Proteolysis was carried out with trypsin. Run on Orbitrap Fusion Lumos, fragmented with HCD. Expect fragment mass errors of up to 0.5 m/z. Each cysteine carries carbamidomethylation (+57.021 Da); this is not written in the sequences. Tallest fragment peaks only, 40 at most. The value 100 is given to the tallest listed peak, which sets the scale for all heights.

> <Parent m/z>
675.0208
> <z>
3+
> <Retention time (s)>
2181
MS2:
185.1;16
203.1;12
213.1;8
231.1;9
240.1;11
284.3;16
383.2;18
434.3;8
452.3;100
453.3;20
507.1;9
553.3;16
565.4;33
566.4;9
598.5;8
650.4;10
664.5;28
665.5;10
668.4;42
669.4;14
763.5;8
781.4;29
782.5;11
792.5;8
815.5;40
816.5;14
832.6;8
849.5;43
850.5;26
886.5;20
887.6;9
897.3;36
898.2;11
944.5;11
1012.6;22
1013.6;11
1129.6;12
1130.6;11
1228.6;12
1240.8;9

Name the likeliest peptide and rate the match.
ETPGIDGIDLYGQVIPAHK
Assignment confidence: confident

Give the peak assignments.
203.1,a2
213.1,b2-H2O
231.1,b2
284.3,y2
434.3,y4-H2O
452.3,y4
453.3,y4 isotope
507.1,y9++
565.4,y5
566.4,y5 isotope
598.5,y17+++
664.5,y6
665.5,y6 isotope
763.5,y14++
792.5,y7
832.6,y8-NH3
849.5,y8
850.5,y8 isotope
897.3,y17++
1012.6,y9
1013.6,y9 isotope
1240.8,y11